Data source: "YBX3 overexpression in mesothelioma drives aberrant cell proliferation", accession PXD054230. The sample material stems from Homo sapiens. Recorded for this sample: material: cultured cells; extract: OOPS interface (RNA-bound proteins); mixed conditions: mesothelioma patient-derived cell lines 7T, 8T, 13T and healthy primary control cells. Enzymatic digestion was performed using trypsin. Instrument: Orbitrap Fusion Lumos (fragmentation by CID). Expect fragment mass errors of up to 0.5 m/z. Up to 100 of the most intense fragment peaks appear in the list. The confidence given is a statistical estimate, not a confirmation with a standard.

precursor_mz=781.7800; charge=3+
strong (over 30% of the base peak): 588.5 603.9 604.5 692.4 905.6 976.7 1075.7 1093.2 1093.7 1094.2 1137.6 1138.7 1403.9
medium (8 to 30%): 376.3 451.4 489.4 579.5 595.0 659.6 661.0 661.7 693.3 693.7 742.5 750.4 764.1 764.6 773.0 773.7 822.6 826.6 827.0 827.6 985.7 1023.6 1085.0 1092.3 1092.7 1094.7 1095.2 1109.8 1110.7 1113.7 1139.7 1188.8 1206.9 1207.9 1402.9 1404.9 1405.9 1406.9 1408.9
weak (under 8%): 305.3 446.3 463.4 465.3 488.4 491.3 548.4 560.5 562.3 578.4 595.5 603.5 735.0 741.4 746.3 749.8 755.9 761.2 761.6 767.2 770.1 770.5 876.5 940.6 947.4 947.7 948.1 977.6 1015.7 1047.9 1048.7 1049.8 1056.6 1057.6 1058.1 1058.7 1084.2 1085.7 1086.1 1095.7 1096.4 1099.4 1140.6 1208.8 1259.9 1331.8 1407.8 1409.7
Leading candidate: [TMTpro]-C[Carbamidomethyl]LNPSFNPPEK[TMTpro]K[TMTpro]
Confidence: confident, 99%
Modifications: a TMTpro tag on the N-terminus, carbamidomethylation on C1, a TMTpro tag on K11 and a TMTpro tag on K12
Theoretical neutral mass: 2342.3238 Da
Error: -2.4 ppm
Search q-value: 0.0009
Species: Homo sapiens
Measured neutral mass: 2342.318 Da
Residues whose order the peaks leave open: P4-S5, E10-K11
Identified fragments:
603.9  y5^2+
1137.6  b7
692.4  b3
1092.7  y4-17
1188.8  y5-18
451.4  y1
1206.9  y5
1109.8  y4
1207.9  y5 iso1
661.0  y6^2+
693.3  b3 iso1
826.6  y9^2+
1110.7  y4 iso1
1023.6  b6
465.3  b1
578.4  b2
1331.8  b9
876.5  b5
947.4  b11^2+